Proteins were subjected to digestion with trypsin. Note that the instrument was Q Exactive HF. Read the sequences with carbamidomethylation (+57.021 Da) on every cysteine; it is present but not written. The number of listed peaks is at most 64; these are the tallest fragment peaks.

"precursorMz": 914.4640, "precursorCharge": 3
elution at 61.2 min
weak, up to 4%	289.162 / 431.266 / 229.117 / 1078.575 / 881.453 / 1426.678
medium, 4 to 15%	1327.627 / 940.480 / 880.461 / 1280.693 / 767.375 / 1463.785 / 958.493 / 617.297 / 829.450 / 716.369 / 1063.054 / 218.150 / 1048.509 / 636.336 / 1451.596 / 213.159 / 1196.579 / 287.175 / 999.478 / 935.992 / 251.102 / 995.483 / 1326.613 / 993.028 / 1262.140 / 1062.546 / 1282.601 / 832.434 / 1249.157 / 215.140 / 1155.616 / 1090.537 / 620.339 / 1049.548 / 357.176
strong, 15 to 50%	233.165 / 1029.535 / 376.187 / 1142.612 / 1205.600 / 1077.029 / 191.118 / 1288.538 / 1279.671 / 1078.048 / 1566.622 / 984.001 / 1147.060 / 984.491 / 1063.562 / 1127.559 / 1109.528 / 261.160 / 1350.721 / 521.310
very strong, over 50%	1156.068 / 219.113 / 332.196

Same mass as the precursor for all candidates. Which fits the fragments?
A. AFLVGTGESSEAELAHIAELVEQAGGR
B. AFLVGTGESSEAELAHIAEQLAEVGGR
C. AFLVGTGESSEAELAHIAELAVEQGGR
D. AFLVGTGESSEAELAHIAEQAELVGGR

Final answer: A, AFLVGTGESSEAELAHIAELVEQAGGR. Matching the b and y ions to the spectrum gives 23 for A, 20 for B, 21 for C and 20 for D.

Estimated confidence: confident, 99%
Peak annotations: 191.118: a2; 213.159: int LV; 219.113: b2; 229.117: int VE; 233.165: int FL-CO; 261.160: int FL; 289.162: y3; 332.196: b3; 357.176: int VEQ; 431.266: b4; 617.297: y6; 716.369: y7; 829.450: y8; 832.434: y16^2+; 940.480: y18^2+; 958.493: y9; 984.001: y19^2+; 1029.535: y10; 1048.509: y20^2+; 1063.054: b21^2+; 1063.562: b21^2+ 13C; 1077.029: y21^2+; 1127.559: b22^2+; 1142.612: y11; 1147.060: y23-H2O^2+; 1156.068: y23^2+; 1196.579: y24-H2O^2+; 1205.600: y24^2+; 1262.140: y25^2+; 1279.671: y12; 1350.721: y13; 1463.785: y14